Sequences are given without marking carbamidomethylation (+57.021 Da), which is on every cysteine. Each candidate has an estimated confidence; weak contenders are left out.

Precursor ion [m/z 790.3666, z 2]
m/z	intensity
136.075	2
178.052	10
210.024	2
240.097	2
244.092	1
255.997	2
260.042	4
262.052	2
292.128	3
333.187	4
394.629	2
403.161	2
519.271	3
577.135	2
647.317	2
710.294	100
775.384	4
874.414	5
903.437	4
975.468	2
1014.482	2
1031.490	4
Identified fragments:
y3 +GSR(+14.02)	333.187
y4 +W	519.271
y5 +Q	647.317
y6 +Q	775.384
y7 +Q	903.437
y8 +Q	1031.490
y8-NH3	1014.482
b2-H2O	240.097
b3-H2O	403.161
immonium Y	136.075
Possible peptides: {"EQYQQQQQWGSR(+14.02)": "probable"}
Intensity explained: 18%
From protein: Heterogeneous nuclear ribonucleoprotein D0 (HNRNPD, Q14103)
Protein positions: 261-272
Neutral mass: 1578.719 Da

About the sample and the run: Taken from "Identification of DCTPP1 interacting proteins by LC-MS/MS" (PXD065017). Organism of origin: Homo sapiens. Protease: trypsin. Instrument | Orbitrap Eclipse. These are deconvoluted peaks, so an ion of higher charge, the precursor included, can appear at its 1+ m/z.